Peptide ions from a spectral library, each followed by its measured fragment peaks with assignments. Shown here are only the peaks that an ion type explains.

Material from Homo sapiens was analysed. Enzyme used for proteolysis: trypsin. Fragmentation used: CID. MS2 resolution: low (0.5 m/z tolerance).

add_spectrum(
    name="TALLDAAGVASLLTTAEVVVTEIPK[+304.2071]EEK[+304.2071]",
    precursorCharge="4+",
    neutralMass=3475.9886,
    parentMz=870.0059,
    peak_list=[(451.43, 75, "y1"), (580.49, 40, "y2"), (620.14, 999, "y5++"), (676.68, 366, "y6++"), (741.10, 175, "y7++"), (791.81, 307, "y8++"), (849.73, 80, "b18++"), (970.63, 29, "b11"), (1040.47, 81, "y13++"), (1055.01, 213, "b22-H2O++ or b22-NH3++")]
)
Conf.: 0.99